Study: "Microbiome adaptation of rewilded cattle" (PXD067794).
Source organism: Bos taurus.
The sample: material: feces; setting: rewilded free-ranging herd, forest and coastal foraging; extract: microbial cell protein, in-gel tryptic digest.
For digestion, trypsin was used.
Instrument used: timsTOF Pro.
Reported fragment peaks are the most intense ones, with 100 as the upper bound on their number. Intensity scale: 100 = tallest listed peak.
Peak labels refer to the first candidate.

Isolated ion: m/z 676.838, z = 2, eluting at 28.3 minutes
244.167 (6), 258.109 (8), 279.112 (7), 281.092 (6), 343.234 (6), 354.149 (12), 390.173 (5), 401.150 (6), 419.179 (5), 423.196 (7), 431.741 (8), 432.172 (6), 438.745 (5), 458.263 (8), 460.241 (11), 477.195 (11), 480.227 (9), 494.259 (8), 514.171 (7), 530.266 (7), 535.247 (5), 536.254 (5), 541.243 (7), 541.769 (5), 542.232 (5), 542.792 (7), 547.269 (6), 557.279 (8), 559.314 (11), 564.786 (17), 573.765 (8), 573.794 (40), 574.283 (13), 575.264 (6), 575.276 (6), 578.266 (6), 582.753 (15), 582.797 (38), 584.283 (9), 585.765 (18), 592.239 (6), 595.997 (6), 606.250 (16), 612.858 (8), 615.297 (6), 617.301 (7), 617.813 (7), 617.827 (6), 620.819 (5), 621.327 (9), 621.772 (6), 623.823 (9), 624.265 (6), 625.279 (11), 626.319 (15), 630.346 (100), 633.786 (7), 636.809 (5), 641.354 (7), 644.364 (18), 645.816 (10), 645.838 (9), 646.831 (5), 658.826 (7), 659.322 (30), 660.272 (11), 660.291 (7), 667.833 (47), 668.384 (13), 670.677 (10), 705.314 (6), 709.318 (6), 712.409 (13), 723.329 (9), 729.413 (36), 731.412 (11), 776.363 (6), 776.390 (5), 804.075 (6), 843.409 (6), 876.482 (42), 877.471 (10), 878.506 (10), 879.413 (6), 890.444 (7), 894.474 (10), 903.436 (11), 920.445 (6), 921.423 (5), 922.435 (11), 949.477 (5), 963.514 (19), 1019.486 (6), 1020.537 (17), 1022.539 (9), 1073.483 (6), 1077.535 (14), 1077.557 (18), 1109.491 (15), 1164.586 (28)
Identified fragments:
ion	m/z
y(2)	244.167
b(3)-H2O	258.109
y(3)	343.234
y(8)++	438.745
y(4)	458.263
b(6)	477.195
y(5)	559.314
y(12)-H2O++	573.794
y(12)-NH3++	574.283
y(12)++	582.797
b(7)-H2O	606.250
y(13)-H2O++	617.301
b(7)	624.265
y(13)++	626.319
y(6)	630.346
precursor-H2O++	667.833
b(8)-H2O	705.314
b(8)	723.329
y(7)	729.413
b(9)-H2O	776.363
y(8)	876.482
y(9)	963.514
y(10)	1020.537
y(11)	1077.557
y(12)	1164.586
Ranking: {"TSSGGSFVATDVPK": "99%"}
Mods: none
Formula: C58H93N15O22
Calculated monoisotopic mass: 1351.6620 Da
Matched intensity: 45%
Source protein: Calcium-activated chloride channel regulator 1 (CLCA1, F1MGZ5)
Protein's organism: Bos taurus
Precursor neutral mass: 1351.661 Da